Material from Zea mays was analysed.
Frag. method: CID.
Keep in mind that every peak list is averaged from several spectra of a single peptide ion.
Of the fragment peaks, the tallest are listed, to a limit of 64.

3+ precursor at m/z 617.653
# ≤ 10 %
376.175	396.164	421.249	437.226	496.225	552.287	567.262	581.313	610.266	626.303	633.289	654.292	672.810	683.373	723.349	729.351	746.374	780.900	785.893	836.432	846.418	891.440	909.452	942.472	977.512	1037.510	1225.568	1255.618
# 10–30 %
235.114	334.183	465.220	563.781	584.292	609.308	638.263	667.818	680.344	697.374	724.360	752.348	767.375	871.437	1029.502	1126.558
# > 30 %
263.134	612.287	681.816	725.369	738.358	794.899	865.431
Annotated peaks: b2+ 235.114 | y2+ 263.134 | b3+ 334.183 | int. GHLI 421.249 | a4+ 437.226 | b4+ 465.220 | y11++ 563.781 | a5+ 584.292 | b5+ 612.287 | b13-H2O++ 672.810 | b13++ 681.816 | y6+ 683.373 | a6+ 697.374 | b6+ 725.369 | b14-H2O++ 729.351 | b14++ 738.358 | b15-H2O++ 785.893 | b15++ 794.899 | y8+ 871.437 | b8-H2O+ 891.440 | b8+ 909.452 | y9+ 942.472 | y10+ 1029.502 | b10+ 1037.510 | y11+ 1126.558 | b12+ 1225.568
Assignment: PHVMFIPSAGMGHLIPF (secure)
Modified residues: none
Theoretical neutral mass: 1849.9372 Da
Backbone bonds with an ion: 14 of 16